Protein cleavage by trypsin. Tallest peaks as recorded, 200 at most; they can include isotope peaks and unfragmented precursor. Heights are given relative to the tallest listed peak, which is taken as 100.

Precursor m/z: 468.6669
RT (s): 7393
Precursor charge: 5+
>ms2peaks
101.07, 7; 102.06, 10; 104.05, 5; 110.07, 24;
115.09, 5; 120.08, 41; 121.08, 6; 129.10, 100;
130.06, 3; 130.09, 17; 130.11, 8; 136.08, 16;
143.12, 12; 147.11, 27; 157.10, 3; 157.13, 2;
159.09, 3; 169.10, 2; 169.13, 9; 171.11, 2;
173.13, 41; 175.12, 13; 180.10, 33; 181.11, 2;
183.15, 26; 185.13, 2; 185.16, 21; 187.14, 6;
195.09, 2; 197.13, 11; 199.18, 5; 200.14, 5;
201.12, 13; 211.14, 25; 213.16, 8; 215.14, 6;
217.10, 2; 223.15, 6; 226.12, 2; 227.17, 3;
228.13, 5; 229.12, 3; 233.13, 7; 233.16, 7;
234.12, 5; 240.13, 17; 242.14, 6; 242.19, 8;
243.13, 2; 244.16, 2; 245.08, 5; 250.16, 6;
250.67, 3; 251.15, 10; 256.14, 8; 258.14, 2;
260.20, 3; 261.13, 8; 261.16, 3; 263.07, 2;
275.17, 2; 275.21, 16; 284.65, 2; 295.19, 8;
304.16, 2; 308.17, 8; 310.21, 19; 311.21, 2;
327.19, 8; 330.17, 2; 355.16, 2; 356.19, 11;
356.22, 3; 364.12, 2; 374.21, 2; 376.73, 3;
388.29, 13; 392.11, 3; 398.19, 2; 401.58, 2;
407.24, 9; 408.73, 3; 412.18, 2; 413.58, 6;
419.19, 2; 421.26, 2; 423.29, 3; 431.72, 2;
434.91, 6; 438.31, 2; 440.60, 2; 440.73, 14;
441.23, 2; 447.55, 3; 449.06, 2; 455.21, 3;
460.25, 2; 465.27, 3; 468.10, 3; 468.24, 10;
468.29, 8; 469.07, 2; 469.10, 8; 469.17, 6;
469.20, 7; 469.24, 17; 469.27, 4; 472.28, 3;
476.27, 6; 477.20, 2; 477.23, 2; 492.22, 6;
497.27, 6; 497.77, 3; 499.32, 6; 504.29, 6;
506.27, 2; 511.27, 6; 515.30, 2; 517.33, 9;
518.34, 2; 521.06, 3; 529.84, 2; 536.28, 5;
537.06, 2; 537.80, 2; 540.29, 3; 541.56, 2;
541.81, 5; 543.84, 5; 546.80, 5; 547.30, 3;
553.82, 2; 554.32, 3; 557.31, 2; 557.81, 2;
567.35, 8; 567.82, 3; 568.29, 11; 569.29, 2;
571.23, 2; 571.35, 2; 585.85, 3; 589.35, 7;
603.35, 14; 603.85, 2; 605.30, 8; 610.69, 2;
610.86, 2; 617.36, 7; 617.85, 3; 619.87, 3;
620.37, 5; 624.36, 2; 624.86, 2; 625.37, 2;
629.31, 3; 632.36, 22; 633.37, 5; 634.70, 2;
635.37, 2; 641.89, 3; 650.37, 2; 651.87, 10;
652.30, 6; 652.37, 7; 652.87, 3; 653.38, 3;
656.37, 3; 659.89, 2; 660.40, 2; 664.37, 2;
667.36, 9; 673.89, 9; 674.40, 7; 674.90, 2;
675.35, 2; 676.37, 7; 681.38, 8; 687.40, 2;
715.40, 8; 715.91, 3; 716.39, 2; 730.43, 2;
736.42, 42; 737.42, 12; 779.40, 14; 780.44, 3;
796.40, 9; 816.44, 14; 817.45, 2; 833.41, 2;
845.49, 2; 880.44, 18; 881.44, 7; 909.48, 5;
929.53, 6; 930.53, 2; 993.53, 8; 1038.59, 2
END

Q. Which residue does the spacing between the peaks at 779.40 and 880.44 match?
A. The residue matching the gap of 101.04 is threonine (T), residue mass 101.05.

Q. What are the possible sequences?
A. LM[Oxidation]IHGLVEKPIVLTM[Oxidation]DELKK
Estimated confidence: 99%

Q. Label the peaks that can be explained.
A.
imm(E): 102.06
imm(M): 104.05
imm(H): 110.07
y1-H2O: 129.10
y1-NH3: 130.09
y1-H2O 13C: 130.11
y1: 147.11
b2-CH4SO: 197.13
a2: 233.13
y4-H2O^2: 250.16
y4-H2O^2 13C: 250.67
b4^2: 256.14
b2: 261.13
y2: 275.21
b5^2: 284.65
y5-NH3^2: 308.17
b3-CH4SO: 310.21
b3-CH4SO 13C: 311.21
int. TM[Oxidation]D: 364.12
b3: 374.21
y3: 388.29
int. M[Oxidation]DE: 392.11
int. M[Oxidation]IH: 398.19
int. HGLV: 407.24
y7-CH4SO^2: 408.73
int. IHGL: 421.26
int. PIVL: 423.29
y7-H2O^2: 431.72
y11^3: 434.91
int. KPIV: 438.31
y7^2: 440.73
y7^2 13C: 441.23
int. M[Oxidation]IHG: 455.21
y8-CH4SO^2: 465.27
int. LTM[Oxidation]D: 477.20
y8^2: 497.27
y8^2 13C: 497.77
y4-H2O: 499.32
b5-CH4SO: 504.29
b4: 511.27
y4: 517.33
y4 13C: 518.34
y9-H2O^2: 537.80
a5: 540.29
y9^2: 546.80
y9^2 13C: 547.30
b10^2: 567.82
b5: 568.29
b5 13C: 569.29
y11-CH4SO^2: 619.87
b11^2: 624.36
b11^2 13C: 624.86
b11^2 13C2: 625.37
y5: 632.36
y5 13C: 633.37
y11^2: 651.87
y11^2 13C: 652.37
y11^2 13C2: 652.87
a6: 653.38
b12^2: 673.89
b12^2 13C: 674.40
b12^2 13C2: 674.90
b6: 681.38
y6-CH4SO: 715.40
y12^2: 715.91
y6: 779.40
b7: 780.44
y7-CH4SO: 816.44
y7-CH4SO 13C: 817.45
b8-CH4SO: 845.49
y7: 880.44
y7 13C: 881.44
b8: 909.48
y8-CH4SO: 929.53
y8-CH4SO 13C: 930.53
y8: 993.53

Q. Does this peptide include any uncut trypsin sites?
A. 1 altogether: after K19.

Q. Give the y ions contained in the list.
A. y1, y2, y3, y4, y5, y6, y7, y8, y9, y11 and y12.

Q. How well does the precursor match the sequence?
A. That is an error of -1.0 ppm, since the calculated m/z is 468.6674.